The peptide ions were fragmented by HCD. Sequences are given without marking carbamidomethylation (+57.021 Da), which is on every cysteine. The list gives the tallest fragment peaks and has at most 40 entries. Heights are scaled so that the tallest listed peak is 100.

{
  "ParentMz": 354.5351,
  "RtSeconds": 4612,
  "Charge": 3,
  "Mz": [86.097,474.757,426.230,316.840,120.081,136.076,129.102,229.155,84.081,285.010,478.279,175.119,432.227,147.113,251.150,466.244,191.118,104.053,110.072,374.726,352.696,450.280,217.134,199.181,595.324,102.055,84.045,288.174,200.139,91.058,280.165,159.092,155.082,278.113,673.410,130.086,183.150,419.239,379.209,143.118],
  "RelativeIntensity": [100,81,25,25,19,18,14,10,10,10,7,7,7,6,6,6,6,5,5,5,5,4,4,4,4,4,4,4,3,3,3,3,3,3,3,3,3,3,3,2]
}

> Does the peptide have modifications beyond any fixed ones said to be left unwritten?
None to report.

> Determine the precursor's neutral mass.
Evaluating 3 × (m/z − 1.00728) gives 1060.583 Da.

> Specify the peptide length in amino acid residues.
8 residues.

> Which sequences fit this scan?
IPFERPFR
Assignment confidence: firm, 99%

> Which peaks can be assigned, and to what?
175.12 -> y1, 419.24 -> y3, 288.17 -> y4(2+), 352.70 -> y5(2+), 426.23 -> y6(2+), 474.76 -> y7(2+), 316.84 -> y7(3+), 466.24 -> y7-NH3(2+), 183.15 -> a2, 84.05 -> immonium E-H2O, 86.10 -> immonium L/I, 102.06 -> immonium E, 120.08 -> immonium F